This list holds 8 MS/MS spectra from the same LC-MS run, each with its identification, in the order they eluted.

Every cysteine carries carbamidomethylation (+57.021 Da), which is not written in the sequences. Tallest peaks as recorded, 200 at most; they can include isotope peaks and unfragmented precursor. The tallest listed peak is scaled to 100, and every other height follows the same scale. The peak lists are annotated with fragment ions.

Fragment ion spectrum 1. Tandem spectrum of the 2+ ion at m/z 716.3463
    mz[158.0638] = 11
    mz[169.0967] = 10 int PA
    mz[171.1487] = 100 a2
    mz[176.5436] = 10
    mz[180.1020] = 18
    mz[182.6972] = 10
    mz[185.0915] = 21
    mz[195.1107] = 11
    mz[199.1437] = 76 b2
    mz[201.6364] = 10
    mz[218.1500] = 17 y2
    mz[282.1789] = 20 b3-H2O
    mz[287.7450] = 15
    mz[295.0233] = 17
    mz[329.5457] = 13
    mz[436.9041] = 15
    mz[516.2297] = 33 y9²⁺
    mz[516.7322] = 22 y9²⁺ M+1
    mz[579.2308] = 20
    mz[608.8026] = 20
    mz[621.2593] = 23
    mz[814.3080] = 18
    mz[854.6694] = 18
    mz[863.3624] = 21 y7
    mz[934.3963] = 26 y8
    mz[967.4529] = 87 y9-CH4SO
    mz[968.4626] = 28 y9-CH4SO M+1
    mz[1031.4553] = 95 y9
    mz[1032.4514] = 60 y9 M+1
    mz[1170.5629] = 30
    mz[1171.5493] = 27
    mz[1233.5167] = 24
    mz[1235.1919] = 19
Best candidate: VVTTPAYM[+15.9949]YGDAK (fairly confident, 90%)
Elemental formula: C64H98N14O21S | Share of listed intensity explained: 63% | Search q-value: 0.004 | From protein: Enhancing lycopene biosynthesis protein 2 (elb, Q6MQ93) | Order not fixed by the main ion series: Y7-D11, A12-K13

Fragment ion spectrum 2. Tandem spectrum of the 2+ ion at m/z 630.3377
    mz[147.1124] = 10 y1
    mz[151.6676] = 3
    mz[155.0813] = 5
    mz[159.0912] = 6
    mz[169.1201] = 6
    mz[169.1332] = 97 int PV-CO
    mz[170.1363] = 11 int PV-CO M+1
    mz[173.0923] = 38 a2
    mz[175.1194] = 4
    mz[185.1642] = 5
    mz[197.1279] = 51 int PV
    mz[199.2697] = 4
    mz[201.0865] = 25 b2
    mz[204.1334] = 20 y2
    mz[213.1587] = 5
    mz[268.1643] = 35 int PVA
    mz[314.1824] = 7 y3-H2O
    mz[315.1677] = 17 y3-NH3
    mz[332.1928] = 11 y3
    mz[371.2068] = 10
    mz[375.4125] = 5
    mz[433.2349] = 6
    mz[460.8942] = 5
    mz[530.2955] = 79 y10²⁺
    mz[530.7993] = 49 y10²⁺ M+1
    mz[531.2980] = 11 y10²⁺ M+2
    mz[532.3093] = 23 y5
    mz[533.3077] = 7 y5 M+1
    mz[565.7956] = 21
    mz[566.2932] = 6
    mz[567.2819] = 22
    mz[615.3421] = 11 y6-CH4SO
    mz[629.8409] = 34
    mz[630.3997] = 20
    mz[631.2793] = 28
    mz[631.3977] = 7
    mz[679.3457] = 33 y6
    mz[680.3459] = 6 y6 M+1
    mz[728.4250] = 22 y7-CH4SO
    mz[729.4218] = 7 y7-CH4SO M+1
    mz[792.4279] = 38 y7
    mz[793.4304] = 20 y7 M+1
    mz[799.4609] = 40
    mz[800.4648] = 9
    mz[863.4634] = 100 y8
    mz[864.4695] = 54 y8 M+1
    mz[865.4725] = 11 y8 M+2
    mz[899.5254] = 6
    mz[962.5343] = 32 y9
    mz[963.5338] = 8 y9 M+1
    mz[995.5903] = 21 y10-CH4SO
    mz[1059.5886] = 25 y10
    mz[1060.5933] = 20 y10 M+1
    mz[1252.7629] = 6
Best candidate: AEPVALM[+15.9949]SLQGK (confident, 99%)
Elemental formula: C54H94N14O18S | Share of listed intensity explained: 77% | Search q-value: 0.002 | From protein: D-alanine--D-alanine ligase (ddl, Q6MQ94) | Order not fixed by the main ion series: A1-E2, S8-L9

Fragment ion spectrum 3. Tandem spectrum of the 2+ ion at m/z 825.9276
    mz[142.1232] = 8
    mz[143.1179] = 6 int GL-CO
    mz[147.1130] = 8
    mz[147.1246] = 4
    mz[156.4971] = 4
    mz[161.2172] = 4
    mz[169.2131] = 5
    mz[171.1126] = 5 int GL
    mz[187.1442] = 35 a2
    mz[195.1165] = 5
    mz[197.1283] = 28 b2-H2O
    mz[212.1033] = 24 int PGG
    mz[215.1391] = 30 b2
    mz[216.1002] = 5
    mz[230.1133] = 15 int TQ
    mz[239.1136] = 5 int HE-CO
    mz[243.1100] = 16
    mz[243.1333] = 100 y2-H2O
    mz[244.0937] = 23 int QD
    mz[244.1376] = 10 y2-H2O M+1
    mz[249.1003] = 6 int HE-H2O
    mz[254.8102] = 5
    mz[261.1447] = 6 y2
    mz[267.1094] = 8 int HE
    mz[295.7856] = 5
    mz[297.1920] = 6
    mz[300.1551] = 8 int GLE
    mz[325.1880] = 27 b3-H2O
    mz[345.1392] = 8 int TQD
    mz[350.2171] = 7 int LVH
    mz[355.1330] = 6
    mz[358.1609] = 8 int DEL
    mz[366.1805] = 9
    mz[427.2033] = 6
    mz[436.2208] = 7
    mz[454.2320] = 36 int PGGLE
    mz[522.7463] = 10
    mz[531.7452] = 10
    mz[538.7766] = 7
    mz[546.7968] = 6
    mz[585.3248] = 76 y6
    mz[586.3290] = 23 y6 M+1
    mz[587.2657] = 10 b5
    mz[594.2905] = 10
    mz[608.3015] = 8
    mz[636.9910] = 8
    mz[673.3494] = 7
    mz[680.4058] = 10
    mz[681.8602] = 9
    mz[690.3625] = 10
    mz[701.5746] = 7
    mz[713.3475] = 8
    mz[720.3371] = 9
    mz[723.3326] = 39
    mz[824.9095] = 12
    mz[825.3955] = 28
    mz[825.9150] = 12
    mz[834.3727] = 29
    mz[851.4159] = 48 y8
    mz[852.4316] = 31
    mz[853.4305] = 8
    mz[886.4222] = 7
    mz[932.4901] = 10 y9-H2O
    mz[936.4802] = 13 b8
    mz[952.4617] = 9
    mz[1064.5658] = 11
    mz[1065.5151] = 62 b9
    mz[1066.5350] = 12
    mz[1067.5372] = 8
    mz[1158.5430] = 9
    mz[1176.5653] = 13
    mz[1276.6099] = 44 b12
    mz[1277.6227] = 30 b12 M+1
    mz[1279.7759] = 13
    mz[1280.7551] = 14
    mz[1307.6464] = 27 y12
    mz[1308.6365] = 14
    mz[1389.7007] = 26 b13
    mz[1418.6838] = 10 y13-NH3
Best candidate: ITQDELVHEPGGLEL at M+1 (confident, 99%)
Elemental formula: C72H116N18O26 | Share of listed intensity explained: 61% | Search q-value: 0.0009 | From protein: Uncharacterized protein (Bd2459, Q6MKE0) | Order not fixed by the main ion series: I1-T2, D4-E5, L6-V7, P10-G12, E14-L15

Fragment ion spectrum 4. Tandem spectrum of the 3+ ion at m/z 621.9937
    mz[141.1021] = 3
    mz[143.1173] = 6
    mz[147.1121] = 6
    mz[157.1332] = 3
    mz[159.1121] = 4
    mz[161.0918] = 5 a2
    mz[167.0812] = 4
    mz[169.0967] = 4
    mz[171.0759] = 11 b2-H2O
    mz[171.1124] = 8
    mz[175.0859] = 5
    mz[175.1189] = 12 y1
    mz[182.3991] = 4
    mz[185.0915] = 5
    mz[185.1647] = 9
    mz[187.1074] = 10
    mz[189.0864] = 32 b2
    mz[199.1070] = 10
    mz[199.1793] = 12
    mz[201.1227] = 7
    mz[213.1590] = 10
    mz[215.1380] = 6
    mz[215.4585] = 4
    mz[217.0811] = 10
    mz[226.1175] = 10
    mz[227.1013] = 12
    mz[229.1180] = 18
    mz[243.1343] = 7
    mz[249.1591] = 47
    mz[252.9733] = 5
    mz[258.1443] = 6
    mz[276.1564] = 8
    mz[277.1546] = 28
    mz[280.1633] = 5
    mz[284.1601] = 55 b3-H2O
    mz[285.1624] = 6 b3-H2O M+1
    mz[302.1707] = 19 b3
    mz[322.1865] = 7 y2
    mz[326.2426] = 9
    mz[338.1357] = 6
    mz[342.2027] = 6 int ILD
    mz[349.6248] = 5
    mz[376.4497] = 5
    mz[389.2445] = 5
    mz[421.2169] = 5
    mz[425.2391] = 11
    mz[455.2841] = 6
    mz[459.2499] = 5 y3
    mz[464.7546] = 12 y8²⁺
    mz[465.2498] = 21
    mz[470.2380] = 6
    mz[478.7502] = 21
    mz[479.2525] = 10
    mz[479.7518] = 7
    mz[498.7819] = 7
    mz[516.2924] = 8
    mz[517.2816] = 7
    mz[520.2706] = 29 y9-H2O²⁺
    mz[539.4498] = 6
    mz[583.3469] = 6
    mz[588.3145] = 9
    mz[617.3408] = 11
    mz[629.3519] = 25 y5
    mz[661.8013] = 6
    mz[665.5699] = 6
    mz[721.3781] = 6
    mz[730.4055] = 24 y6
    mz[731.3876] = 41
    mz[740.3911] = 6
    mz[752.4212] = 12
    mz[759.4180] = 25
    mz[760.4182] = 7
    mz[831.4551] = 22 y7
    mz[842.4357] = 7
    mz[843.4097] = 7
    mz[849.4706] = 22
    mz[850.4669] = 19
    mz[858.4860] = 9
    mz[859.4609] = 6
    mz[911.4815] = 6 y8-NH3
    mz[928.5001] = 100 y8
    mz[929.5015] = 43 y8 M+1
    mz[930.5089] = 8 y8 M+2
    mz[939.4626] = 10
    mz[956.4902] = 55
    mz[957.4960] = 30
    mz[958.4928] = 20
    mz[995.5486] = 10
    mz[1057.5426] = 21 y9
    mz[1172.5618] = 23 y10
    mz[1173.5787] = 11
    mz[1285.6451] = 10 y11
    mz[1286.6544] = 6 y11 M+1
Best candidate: STLYILDEPTTGLHFR at M+1 (confident, 99%)
Elemental formula: C85H131N21O26 | Share of listed intensity explained: 39% | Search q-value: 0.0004 | From protein: UvrABC system protein A (B9G79_17500, A0A1Z3NCS7) | Order not fixed by the main ion series: S1-T2, Y4-I5, G12-L13

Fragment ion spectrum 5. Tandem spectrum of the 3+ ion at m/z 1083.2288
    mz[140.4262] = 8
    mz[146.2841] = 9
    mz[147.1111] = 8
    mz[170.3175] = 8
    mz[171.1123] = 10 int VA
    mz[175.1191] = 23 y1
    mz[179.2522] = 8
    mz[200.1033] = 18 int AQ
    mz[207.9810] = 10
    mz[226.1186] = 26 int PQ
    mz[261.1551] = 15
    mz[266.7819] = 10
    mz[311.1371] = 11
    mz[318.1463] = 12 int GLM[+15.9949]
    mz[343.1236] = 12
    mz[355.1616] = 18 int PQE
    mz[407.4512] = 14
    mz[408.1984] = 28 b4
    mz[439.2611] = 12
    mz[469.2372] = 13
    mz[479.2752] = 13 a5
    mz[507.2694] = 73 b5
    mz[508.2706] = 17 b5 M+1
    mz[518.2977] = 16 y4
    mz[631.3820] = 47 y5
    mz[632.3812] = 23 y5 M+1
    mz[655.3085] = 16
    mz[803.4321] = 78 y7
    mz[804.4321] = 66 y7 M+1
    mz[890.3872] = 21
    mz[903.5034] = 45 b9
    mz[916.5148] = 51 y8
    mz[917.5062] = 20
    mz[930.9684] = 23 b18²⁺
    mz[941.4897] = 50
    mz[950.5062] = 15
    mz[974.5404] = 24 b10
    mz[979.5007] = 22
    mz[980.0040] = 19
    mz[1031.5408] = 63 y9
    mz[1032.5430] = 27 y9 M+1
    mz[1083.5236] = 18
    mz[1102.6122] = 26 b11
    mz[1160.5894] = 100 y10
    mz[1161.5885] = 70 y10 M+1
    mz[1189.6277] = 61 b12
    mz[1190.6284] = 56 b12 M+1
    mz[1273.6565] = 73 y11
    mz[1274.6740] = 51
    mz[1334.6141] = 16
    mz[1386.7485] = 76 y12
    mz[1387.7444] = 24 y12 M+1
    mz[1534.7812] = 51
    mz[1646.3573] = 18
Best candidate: NGVHVPTVVAQSPQEGLM[+15.9949]LLEDLGDLTLER at M+1 (confident, 99%)
Elemental formula: C140H232N38O48S | Share of listed intensity explained: 72% | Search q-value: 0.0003 | From protein: Aminoglycoside phosphotransferase domain-containing protein (B9G79_17525, A0A1Z3NCQ3) | Order not fixed by the main ion series: N1-H4, P6-V9, P13-M18, G24-D25, T27-E29

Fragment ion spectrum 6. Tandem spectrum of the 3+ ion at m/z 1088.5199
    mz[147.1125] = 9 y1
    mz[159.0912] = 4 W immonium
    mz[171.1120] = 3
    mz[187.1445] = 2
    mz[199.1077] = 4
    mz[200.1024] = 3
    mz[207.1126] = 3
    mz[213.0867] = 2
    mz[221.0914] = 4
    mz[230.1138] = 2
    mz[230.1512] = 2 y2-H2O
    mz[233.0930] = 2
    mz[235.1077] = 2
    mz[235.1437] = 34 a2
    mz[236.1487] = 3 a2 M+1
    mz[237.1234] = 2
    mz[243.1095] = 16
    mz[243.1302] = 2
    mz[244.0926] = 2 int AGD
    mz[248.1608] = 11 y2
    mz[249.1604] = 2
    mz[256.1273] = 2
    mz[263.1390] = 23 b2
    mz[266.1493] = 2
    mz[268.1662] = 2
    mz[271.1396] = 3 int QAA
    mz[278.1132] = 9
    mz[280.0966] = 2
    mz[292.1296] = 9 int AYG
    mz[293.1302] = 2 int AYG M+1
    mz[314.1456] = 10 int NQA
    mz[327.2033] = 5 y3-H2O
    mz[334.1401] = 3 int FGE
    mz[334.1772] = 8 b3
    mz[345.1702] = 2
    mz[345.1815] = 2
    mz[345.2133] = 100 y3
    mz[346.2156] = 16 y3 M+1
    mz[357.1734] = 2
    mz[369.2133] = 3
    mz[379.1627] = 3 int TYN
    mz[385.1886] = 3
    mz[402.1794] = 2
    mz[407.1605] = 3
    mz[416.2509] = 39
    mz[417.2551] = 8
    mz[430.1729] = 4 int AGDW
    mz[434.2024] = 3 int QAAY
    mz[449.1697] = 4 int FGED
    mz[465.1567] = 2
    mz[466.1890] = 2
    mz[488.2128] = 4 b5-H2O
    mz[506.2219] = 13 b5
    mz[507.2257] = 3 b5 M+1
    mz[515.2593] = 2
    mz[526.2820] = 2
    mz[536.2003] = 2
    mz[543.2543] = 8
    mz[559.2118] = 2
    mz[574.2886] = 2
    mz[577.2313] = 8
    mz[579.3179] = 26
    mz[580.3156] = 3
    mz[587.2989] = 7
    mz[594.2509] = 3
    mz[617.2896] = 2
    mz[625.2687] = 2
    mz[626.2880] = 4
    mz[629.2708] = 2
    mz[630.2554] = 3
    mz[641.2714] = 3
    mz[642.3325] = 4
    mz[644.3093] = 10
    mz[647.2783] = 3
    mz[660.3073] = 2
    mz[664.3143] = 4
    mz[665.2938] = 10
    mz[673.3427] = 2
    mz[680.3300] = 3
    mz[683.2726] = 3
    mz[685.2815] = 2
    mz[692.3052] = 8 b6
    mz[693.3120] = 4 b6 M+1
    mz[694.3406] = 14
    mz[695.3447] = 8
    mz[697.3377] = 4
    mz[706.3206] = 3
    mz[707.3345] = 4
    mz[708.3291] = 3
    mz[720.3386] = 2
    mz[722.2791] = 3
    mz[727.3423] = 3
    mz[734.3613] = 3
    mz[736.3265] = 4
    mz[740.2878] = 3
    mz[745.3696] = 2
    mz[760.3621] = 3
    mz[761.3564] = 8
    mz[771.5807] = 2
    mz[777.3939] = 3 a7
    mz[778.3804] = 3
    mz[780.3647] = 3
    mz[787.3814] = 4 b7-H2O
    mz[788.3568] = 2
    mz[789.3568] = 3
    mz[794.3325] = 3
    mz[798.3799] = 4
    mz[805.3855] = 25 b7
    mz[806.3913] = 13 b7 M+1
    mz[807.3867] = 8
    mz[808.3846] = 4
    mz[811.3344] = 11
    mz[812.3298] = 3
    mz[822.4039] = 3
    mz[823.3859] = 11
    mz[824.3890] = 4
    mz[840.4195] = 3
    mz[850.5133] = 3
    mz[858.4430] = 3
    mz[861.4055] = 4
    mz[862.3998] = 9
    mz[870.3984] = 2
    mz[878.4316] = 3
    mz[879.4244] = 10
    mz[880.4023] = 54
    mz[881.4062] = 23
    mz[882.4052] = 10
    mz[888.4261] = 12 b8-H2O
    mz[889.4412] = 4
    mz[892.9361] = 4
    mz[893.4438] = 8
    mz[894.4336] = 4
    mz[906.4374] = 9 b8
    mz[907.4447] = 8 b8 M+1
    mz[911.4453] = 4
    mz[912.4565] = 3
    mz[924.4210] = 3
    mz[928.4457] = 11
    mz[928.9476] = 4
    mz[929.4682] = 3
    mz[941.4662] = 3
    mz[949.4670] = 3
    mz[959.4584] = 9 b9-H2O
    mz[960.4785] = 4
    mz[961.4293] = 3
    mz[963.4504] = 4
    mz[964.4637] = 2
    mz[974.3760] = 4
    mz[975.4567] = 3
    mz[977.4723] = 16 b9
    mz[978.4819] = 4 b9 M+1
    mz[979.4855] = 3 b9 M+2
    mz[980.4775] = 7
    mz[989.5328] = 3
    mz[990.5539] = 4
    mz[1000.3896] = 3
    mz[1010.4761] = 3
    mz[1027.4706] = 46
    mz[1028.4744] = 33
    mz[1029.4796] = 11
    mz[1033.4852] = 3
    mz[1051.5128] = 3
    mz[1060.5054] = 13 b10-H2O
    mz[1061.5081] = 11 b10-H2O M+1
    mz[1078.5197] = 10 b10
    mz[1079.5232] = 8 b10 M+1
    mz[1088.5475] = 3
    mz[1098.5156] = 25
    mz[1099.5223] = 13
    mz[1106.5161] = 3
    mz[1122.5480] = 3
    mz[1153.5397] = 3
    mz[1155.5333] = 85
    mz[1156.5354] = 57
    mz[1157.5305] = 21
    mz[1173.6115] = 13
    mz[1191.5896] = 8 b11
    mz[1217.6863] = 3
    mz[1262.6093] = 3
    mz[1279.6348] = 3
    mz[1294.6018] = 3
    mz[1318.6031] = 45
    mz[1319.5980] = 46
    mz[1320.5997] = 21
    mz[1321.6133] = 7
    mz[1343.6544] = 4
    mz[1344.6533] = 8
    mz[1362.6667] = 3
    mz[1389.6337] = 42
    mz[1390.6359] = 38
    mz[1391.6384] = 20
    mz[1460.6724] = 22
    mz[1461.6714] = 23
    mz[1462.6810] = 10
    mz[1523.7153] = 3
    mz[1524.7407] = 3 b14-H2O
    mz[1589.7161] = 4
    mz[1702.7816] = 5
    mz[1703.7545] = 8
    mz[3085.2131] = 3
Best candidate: YVAGDWLTATLSTYNQAAYGAFGEDYSPTK at M+3 (fairly confident, 90%)
Elemental formula: C149H210N34O49 | Share of listed intensity explained: 26% | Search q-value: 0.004 | From protein: Porin (B9G79_16185, A0A1Z3NC22) | Order not fixed by the main ion series: Y1-V2, G4-D5, S12-S27

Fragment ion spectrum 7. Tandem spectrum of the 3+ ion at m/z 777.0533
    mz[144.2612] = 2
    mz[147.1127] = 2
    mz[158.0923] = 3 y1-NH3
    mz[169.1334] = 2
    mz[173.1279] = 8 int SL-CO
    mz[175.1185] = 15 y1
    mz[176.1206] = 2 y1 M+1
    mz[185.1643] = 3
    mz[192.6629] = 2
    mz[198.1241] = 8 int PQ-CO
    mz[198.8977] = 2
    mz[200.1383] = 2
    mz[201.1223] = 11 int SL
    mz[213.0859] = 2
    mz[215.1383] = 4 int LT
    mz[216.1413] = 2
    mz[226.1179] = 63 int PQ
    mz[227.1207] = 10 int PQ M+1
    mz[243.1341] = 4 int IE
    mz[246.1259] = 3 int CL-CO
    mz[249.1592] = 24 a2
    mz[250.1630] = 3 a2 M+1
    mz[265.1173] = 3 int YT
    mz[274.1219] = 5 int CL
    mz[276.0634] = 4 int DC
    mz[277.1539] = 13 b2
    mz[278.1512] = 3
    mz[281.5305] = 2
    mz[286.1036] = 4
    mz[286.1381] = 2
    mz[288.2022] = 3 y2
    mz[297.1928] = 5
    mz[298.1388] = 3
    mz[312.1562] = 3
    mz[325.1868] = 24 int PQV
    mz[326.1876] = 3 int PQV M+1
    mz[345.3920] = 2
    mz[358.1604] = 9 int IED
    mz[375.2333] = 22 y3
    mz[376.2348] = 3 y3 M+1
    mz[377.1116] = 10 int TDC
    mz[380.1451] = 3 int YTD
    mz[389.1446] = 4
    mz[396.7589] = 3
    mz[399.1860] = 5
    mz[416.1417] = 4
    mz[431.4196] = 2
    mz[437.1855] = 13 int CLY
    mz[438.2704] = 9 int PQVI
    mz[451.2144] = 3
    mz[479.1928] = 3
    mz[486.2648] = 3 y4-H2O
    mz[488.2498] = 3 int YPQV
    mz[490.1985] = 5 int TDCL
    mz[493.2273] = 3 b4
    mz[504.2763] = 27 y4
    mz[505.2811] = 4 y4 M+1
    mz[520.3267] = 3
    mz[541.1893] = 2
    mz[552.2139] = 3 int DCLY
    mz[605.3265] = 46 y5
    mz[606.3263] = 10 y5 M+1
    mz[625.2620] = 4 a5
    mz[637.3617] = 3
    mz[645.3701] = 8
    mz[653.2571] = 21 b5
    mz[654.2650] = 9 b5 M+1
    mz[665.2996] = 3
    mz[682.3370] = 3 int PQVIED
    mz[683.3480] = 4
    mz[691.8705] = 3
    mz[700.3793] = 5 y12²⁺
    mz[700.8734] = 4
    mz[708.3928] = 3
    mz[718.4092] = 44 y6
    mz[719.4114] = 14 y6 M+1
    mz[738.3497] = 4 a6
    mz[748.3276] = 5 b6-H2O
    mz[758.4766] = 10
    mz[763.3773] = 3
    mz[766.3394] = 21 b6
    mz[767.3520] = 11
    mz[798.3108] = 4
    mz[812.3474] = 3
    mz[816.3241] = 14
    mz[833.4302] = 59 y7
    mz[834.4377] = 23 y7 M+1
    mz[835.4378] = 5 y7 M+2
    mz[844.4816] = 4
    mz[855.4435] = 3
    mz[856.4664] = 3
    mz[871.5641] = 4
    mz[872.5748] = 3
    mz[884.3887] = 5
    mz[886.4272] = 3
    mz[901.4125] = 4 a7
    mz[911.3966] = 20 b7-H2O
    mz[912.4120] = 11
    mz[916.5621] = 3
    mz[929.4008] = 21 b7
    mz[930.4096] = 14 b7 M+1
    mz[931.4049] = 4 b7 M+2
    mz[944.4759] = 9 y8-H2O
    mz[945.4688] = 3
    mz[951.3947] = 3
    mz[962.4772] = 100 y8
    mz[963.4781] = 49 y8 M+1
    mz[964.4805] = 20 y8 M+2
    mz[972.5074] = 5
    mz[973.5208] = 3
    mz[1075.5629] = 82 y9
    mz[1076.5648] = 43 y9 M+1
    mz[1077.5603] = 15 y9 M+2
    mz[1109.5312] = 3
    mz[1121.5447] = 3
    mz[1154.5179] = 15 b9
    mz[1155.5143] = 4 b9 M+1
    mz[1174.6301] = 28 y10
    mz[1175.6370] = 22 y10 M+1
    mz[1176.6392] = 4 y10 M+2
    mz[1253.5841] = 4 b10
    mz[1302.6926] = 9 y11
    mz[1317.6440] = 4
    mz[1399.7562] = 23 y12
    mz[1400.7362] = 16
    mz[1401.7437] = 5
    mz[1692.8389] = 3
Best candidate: IYTDCLYPQVIEDLTESLR at M+1 (confident, 99%)
Elemental formula: C103H162N24O35S | Share of listed intensity explained: 83% | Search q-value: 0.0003 | From protein: Lipoate-protein ligase A (lplA, P60809) | Order not fixed by the main ion series: I1-Y2, T3-D4

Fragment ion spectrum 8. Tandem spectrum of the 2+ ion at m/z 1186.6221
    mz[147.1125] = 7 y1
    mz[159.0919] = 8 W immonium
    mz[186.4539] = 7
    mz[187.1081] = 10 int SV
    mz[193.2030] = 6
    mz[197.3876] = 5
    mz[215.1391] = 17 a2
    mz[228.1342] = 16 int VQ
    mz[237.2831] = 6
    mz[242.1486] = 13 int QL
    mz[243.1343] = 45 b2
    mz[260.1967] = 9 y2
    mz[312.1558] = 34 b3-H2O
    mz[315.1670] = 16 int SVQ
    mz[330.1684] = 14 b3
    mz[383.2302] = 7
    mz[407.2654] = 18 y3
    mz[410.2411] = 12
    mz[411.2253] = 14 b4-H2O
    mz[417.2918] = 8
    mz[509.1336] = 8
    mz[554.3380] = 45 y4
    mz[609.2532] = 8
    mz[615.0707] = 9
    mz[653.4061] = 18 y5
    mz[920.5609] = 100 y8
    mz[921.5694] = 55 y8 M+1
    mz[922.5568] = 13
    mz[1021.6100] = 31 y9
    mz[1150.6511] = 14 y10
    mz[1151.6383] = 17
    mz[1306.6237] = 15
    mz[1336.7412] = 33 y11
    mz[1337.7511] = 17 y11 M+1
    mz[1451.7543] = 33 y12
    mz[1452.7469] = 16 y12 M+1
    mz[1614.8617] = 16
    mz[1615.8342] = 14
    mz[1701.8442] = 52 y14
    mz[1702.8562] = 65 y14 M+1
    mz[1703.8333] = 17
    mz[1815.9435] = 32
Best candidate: LESVQLSYDWETPGLVFFLK at M+1 (confident, 99%)
Elemental formula: C114H167N23O32 | Share of listed intensity explained: 78% | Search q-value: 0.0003 | From protein: Porin (B9G79_15525, A0A1Z3NBM3) | Order not fixed by the main ion series: L1-E2, V4-L6, S7-Y8, P13-L15

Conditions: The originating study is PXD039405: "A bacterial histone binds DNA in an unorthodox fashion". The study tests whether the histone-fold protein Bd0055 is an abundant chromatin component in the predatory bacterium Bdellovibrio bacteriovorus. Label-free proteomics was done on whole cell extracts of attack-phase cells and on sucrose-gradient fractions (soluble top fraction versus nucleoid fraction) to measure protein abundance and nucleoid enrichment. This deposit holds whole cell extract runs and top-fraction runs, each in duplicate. Experimental condition: organism: Bdellovibrio bacteriovorus; material: cells; extract: whole cell extract; method: Q Exactive, HCD, 120 min gradient. Proteins were subjected to digestion with trypsin. Fragmented using HCD.